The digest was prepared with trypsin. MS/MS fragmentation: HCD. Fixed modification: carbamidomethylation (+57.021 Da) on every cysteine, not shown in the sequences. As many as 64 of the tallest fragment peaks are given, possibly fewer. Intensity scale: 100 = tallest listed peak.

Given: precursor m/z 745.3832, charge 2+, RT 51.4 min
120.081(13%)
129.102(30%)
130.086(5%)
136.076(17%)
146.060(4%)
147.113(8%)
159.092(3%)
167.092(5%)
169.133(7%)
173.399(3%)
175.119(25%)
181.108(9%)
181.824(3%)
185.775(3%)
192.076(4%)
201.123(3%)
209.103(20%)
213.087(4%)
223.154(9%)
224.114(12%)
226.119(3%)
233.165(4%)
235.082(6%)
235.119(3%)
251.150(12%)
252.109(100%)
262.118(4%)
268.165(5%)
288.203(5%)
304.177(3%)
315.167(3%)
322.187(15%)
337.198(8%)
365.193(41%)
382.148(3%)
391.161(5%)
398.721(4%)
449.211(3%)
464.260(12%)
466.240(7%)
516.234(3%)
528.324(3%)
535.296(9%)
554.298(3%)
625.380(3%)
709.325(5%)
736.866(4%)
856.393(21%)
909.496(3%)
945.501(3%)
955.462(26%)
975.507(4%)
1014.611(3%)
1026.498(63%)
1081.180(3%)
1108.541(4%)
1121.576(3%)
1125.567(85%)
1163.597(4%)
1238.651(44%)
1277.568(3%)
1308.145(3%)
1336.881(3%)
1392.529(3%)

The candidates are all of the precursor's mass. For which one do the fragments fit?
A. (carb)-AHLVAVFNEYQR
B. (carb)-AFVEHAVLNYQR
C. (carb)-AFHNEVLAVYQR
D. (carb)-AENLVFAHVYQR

A fits best.

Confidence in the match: secure, 99%
Identified fragments: [(175.119, "y1"), (466.240, "y3"), (709.325, "y5"), (856.393, "y6"), (955.462, "y7"), (1026.498, "y8"), (1125.567, "y9"), (1238.651, "y10"), (252.109, "b2"), (365.193, "b3"), (464.260, "b4"), (535.296, "b5"), (449.211, "y3-NH3"), (1108.541, "y9-NH3"), (224.114, "a2"), (337.198, "a3"), (736.866, "precursor-NH3 2+"), (223.154, "internal HL-CO"), (251.150, "internal HL"), (262.118, "internal FN"), (391.161, "internal FNE"), (120.081, "immonium F"), (136.076, "immonium Y")]